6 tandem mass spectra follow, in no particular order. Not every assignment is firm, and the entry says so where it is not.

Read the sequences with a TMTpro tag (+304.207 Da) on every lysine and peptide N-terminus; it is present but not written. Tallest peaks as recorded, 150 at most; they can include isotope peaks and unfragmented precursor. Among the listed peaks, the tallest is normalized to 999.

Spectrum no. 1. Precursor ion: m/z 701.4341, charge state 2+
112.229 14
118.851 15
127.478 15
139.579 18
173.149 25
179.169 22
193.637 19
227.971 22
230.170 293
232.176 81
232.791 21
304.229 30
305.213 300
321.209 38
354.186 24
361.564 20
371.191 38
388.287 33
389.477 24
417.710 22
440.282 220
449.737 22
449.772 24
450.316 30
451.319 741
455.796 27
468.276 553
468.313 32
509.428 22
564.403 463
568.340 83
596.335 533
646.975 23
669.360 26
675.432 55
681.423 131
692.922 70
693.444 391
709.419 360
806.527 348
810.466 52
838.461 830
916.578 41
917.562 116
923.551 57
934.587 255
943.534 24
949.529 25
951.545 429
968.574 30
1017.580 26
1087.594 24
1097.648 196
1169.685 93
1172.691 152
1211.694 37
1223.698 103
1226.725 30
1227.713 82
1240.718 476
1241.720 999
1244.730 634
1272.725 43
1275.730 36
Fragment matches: nothing assigned
Best match: no reliable match

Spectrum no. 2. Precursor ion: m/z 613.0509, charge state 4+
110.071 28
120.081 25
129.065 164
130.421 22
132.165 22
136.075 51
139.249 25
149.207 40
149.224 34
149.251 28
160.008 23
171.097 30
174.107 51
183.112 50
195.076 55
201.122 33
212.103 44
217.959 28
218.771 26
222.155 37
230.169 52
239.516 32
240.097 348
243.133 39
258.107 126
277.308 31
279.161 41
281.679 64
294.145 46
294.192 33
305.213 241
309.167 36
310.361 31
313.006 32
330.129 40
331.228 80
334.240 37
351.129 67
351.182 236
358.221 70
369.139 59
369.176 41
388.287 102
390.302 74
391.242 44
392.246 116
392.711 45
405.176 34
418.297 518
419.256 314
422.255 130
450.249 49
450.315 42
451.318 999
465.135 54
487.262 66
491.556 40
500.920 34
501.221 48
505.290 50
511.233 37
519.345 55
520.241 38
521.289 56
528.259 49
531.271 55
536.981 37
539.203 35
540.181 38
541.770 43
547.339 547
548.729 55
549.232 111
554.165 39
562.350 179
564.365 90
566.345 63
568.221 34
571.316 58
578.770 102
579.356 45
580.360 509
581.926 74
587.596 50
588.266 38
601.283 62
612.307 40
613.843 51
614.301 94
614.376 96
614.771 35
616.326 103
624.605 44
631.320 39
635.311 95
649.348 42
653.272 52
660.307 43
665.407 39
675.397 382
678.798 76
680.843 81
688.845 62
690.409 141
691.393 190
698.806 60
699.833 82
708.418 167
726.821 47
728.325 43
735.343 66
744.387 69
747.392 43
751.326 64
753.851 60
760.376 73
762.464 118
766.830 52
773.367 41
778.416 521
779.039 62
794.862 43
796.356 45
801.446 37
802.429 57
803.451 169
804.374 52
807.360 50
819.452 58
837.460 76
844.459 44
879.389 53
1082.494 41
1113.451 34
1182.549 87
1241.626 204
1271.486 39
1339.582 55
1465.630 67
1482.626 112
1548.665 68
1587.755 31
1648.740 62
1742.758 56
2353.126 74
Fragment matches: nothing assigned
Best match: unknown

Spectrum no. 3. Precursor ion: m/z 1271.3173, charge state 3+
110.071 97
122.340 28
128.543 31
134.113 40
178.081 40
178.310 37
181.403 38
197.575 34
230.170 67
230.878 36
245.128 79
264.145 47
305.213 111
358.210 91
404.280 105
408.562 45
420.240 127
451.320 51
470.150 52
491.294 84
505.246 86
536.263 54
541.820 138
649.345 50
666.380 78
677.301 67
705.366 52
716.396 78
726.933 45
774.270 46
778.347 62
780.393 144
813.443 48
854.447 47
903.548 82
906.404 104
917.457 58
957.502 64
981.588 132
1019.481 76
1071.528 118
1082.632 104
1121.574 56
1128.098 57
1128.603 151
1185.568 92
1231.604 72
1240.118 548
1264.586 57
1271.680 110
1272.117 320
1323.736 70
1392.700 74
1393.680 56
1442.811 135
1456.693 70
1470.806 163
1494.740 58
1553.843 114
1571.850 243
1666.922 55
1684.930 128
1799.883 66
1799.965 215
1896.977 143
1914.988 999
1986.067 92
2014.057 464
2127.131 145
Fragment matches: nothing assigned
Best match: unidentified

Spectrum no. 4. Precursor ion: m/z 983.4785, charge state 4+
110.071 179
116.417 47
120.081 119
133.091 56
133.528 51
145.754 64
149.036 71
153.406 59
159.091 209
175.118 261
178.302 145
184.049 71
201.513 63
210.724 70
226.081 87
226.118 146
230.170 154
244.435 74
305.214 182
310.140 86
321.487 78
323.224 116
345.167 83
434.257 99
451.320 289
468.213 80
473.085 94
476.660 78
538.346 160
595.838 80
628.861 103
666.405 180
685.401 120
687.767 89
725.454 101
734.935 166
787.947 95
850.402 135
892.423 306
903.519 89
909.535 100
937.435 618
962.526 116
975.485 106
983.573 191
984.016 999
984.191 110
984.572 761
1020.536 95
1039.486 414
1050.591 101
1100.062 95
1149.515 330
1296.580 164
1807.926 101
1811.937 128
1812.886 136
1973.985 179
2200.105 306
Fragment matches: nothing assigned
Best match: none found

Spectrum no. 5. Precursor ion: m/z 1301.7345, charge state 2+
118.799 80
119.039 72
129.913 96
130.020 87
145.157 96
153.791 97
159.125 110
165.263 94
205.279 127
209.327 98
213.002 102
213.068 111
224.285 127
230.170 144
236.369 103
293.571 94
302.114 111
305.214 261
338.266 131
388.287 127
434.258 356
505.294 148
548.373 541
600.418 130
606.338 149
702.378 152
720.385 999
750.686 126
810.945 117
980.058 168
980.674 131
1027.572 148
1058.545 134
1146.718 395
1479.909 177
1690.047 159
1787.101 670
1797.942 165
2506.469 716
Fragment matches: nothing assigned
Best match: unknown

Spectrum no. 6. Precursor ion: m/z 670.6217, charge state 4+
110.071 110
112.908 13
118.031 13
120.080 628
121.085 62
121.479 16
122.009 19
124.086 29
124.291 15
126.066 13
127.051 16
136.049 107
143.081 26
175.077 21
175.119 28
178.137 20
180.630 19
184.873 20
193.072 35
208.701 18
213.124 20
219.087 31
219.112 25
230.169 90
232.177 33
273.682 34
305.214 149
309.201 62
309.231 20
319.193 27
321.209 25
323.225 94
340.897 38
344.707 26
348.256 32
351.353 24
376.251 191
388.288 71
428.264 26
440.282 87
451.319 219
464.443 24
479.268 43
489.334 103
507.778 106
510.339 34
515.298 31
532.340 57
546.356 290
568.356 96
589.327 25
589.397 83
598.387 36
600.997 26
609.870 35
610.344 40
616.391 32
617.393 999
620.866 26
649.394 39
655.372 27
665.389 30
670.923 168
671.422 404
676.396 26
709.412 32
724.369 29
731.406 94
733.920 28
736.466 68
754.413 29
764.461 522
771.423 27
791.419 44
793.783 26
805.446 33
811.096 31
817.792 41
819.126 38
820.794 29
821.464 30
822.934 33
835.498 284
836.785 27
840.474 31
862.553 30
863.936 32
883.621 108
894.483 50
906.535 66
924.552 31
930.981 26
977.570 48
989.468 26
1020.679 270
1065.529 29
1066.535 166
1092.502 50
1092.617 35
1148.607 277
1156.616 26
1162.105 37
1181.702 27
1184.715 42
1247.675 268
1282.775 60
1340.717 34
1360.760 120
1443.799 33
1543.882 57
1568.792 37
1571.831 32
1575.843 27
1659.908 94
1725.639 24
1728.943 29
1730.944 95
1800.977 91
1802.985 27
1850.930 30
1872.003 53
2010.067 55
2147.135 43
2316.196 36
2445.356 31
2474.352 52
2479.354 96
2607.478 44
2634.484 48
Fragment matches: nothing assigned
Best match: unidentified

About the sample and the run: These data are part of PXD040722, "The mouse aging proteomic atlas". In terms of species, the sample is from Mus musculus. Protein digestion was performed with trypsin. Spectrometer: Orbitrap Fusion Lumos.